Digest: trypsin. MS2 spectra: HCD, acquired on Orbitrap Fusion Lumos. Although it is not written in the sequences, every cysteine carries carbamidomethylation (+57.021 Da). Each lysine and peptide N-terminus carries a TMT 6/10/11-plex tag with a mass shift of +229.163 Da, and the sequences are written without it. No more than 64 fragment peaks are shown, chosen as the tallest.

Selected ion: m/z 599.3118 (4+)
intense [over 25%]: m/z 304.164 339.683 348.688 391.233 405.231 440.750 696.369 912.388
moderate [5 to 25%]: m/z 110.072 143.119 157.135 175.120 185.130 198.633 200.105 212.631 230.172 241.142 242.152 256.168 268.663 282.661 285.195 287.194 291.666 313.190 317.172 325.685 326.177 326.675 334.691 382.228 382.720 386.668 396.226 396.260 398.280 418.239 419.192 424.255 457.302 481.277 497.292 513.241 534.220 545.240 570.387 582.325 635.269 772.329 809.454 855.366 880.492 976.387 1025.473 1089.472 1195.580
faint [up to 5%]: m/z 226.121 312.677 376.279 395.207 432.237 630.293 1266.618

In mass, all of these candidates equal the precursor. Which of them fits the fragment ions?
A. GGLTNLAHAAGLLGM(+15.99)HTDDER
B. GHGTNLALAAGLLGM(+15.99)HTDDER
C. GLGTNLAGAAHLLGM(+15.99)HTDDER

Candidate B: GHGTNLALAAGLLGM(+15.99)HTDDER. Counting the matched b and y ions gives 15 for A, 25 for B and 13 for C.

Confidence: 99%
Peak identities: b(5)^2+ 348.688 | y(2) 304.164 | b(6)^2+ 405.231 | y(8)-64 912.388 | b(5)-18^2+ 339.683 | b(5) 696.369 | b(7)^2+ 440.750 | y(9)-64 1025.473 | y(6) 772.329 | b(4)-18^2+ 282.661 | y(8) 976.387 | b(4)^2+ 291.666 | y(1) 175.120 | b(2) 424.255 | y(5) 635.269 | b(2)^2+ 212.631 | int. LA 185.130 | int. LA-28 157.135 | int. AAG 200.105 | imm. H 110.072 | y(3) 419.192 | int. LAAG 313.190 | b(3)^2+ 241.142 | b(7) 880.492 | b(4) 582.325 | y(9) 1089.472 | b(3) 481.277 | int. AGL 242.152 | y(11)-64 1195.580 | y(7)-64 855.366 | tag ion 230.172 | b(6)-18^2+ 396.226 | int. ALA 256.168 | b(6) 809.454 | y(4) 534.220 | y(9)-64^2+ 513.241 | a(2) 396.260 | y(6)^2+ 386.668 | b(1) 287.194 | b(8)^2+ 497.292 | y(9)^2+ 545.240 | y(12)-64 1266.618 | b(7)-17^2+ 432.237 | y(11)^2+ 630.293